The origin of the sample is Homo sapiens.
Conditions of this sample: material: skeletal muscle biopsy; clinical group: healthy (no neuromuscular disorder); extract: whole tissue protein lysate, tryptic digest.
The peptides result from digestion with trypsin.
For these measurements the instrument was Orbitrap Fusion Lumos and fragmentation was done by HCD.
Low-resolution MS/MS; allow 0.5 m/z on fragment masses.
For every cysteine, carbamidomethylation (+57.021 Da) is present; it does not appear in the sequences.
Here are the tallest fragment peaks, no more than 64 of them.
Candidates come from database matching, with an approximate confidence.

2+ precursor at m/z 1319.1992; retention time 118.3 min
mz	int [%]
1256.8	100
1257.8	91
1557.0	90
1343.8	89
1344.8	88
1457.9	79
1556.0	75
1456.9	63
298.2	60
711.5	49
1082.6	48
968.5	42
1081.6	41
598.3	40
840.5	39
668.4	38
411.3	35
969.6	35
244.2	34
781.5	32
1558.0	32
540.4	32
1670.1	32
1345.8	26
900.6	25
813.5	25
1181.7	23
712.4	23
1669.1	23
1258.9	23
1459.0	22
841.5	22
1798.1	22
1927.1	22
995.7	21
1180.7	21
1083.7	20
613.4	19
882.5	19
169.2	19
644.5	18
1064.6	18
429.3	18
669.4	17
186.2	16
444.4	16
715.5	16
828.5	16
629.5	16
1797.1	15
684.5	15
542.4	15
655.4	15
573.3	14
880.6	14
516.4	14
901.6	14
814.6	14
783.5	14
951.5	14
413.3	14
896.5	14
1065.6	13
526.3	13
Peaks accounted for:
1256.8,y12
1257.8,y12 13C
1343.8,y13
1344.8,y13 13C
1556.0,y15
1456.9,y14
711.5,b7
1082.6,b10
598.3,b6
840.5,b8
244.2,y2
1181.7,b11
712.4,b7 13C
1669.1,y16
841.5,b8 13C
1798.1,y17
1927.1,y18
1083.7,b10 13C
169.2,b2-17
644.5,y6
1064.6,b10-18
186.2,b2
444.4,y4
715.5,y7
828.5,y8
573.3,y5
951.5,b9-18
Proposed sequence: NADPAELEQ(deam)IVLSPAFILAAESLPK
Confidence: leaning, 75%
Also possible: NADPAELEQIVLSPAFILAAESLPK at M+1 [doubtful, 10%]
Either deamidation, or the instrument picked a heavier isotope.
Neutral mass: 2636.384 Da